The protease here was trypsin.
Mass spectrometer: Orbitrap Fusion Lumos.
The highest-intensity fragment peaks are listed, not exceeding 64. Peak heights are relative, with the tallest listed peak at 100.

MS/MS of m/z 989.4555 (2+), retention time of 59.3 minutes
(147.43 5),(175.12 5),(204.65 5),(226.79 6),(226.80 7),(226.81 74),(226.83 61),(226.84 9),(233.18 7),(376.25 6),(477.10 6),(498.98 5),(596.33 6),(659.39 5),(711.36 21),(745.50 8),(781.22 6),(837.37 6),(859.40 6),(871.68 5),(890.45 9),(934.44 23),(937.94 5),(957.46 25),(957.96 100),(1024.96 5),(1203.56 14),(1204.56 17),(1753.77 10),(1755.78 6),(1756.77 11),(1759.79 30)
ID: (+304.21)-AGYDM(+15.99)WPGPYGSGGSR - fairly high
Mods: a TMTpro tag on the N-terminus and oxidation on M5 | Chemical formula: C81[13C]7H125N21[15N]2O27S | Theoretical neutral mass: 1976.9012 Da | Error: -2.4 ppm | Explained intensity: 24% | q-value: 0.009 | Neutral mass: 1976.896 Da | Order not fixed by the main ion series: G2-Y3, M5-W6, G8-S15
Peak identities: 957.46 p-CH4SO^2 | 934.44 y10 | 711.36 b4 | 1204.56 y12-CH4SO+i | 1203.56 y12-CH4SO | 596.33 b3 | 376.25 b1 | 837.37 y9 | 175.12 y1